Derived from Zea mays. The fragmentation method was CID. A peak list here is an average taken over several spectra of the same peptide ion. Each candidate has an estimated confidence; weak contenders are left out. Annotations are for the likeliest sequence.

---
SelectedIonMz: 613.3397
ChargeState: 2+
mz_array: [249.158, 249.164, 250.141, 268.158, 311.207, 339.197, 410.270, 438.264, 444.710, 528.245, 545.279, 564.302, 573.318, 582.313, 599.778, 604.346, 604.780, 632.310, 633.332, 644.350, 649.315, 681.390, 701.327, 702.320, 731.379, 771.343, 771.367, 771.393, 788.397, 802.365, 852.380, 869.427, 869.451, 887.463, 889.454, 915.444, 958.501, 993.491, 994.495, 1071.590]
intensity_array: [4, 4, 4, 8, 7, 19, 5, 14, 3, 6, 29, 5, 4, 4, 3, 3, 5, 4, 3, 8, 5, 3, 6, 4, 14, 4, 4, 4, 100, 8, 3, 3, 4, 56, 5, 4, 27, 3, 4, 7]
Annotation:
  545.279 y5
  644.350 y6
  731.379 y7
  788.397 y8
  887.463 y9
  958.501 y10
  1071.590 y11
  268.158 b3
  339.197 b4
  438.264 b5
  582.313 b7
  681.390 b8
  528.245 y5-17
  771.367 y8-17
  869.451 y9-18
  564.302 b7-18
  311.207 a4
  410.270 a5
Possible peptides: {"GPLAVGSVPMAAR": 0.99}
Mods: none
Bonds covered: 7 of 12
Stretches of unproven order: G1-P2, P9-R13